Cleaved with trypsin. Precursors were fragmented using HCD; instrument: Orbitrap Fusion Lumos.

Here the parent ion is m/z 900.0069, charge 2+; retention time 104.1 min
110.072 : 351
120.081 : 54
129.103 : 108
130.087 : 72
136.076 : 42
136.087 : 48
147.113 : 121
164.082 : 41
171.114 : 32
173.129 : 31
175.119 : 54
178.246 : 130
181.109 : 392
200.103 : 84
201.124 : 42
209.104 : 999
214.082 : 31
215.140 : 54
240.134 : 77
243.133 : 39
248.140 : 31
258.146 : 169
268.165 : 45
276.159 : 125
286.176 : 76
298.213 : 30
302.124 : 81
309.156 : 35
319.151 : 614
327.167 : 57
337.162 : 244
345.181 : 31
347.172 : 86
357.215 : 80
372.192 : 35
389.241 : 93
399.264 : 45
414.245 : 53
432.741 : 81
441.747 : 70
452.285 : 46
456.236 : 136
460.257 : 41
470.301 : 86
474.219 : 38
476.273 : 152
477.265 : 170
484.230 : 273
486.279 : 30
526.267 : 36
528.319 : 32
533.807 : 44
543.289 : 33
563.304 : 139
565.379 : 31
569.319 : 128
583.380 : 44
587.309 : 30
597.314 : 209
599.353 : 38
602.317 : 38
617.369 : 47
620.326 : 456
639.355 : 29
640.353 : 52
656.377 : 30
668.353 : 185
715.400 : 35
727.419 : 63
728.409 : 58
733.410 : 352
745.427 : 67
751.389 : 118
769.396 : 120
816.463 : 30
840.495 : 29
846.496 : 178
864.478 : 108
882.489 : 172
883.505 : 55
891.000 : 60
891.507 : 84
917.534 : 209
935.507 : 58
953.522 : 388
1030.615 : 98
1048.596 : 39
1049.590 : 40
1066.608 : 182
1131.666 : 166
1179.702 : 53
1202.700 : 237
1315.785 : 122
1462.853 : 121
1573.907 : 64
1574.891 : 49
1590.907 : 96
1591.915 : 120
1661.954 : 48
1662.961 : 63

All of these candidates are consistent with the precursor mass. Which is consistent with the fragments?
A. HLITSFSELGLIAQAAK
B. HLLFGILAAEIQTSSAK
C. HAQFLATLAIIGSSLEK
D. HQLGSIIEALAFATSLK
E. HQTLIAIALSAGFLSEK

HAQFLATLAIIGSSLEK, candidate C.

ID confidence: 0.99
Fragment annotation:
110.07,immonium H
120.08,immonium F
129.10,y1-18
130.09,y1-17
147.11,y1
171.11,internal-IG
173.13,internal-SL-28
181.11,a2
200.10,internal-AQ
201.12,internal-SL
209.10,b2
215.14,internal-TL
243.13,internal-LE
258.15,y2-18
268.17,internal-LAT-18
276.16,y2
286.18,internal-LAT
298.21,internal-LAI
319.15,b3-18
337.16,b3
347.17,internal-AQF
357.22,internal-ATLA
389.24,y3
399.26,internal-LATL
432.74,b8-18^2+
441.75,b8^2+
456.24,a4
460.26,internal-AQFL
476.27,y4
477.27,b9^2+
484.23,b4
533.81,b10^2+
563.30,y5
569.32,a5
597.31,b5
602.32,y6-18
620.33,y6
640.35,a6
668.35,b6
715.40,y7-18
733.41,y7
751.39,b7-18
769.40,b7
846.50,y8
864.48,b8-18
882.49,b8
891.00,p-18^2+
891.51,p-18^2+ 13C
917.53,y9
935.51,b9-18
953.52,b9
1030.62,y10
1048.60,b10-18
1049.59,b10-17
1066.61,b10
1131.67,y11
1179.70,b11
1202.70,y12
1315.79,y13
1462.85,y14
1590.91,y15
1591.92,y15 13C
1661.95,y16
1662.96,y16 13C